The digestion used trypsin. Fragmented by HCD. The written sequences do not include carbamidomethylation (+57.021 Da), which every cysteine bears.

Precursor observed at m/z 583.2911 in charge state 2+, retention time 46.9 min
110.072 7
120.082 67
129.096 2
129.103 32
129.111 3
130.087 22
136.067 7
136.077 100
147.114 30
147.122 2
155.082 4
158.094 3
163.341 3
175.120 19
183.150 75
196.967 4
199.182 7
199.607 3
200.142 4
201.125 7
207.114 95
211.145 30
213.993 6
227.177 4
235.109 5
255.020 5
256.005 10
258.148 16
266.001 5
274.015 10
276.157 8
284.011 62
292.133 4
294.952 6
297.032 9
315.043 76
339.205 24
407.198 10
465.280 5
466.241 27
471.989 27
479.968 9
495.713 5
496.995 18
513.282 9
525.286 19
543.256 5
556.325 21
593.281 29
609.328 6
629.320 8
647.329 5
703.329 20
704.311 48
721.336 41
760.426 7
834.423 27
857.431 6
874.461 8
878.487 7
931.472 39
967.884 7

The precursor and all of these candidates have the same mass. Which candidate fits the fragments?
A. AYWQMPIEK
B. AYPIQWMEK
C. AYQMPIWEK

Choose B, AYPIQWMEK. The b and y ions that match come to 5 for A, 9 for B and 5 for C.

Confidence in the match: 99%
Peak annotations: {"147.11": "y1", "276.16": "y2", "407.20": "y3", "593.28": "y4", "721.34": "y5", "834.42": "y6", "931.47": "y7", "466.24": "y7++", "235.11": "b2", "129.10": "y1-H2O", "130.09": "y1-NH3", "258.15": "y2-H2O", "703.33": "y5-H2O", "704.31": "y5-NH3", "207.11": "a2", "183.15": "internal PI-CO", "211.15": "internal PI", "339.21": "internal PIQ", "525.29": "internal PIQW", "136.08": "Imm-Y"}